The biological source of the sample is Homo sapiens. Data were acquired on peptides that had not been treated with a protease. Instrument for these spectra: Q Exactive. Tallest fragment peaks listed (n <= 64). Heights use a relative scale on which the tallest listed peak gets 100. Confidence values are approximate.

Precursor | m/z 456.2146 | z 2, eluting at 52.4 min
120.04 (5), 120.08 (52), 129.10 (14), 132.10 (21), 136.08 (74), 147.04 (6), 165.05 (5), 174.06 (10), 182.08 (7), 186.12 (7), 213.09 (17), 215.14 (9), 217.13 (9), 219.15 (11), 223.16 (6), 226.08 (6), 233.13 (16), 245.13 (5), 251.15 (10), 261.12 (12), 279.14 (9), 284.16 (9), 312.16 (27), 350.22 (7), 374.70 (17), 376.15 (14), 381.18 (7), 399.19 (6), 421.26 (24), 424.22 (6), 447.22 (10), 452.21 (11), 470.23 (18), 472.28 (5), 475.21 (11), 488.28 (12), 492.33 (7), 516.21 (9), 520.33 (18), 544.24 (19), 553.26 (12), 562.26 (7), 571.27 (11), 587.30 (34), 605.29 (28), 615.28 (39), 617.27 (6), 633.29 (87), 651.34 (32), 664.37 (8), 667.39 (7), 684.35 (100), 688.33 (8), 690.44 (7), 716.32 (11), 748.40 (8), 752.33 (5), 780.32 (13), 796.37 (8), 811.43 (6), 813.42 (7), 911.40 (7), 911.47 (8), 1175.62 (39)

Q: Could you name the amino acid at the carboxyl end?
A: Leucine or isoleucine, i.e. L/I.

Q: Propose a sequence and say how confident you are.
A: YPDVSAM(ox)I [99%]

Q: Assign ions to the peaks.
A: {"684.35": "y7-CH4SO", "633.29": "b6", "136.08": "imm. Y", "615.28": "b6-H2O", "605.29": "a6", "312.16": "int. PDV", "132.10": "y1", "544.24": "b5-H2O", "470.23": "int. PDVSA", "233.13": "a2", "376.15": "b3", "780.32": "b7", "261.12": "b2", "716.32": "b7-CH4SO", "279.14": "y2", "215.14": "y2-CH4SO", "562.26": "b5", "617.27": "int. PDVSAM(ox)", "424.22": "precursor-CH4SO(2+)", "399.19": "int. PDVS", "752.33": "a7", "472.28": "y5-CH4SO"}

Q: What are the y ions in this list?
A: y1 and y2.

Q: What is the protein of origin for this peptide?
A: Phosphatidylserine lipase ABHD16A (ABHD16A, O95870), residues 368 to 375.

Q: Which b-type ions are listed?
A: b2, b3, b5, b6 and b7.

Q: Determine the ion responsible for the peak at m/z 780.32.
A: The ion b7 gives the peak at m/z 780.32; it corresponds to the first 7 residues (YPDVSAM), charge 1+.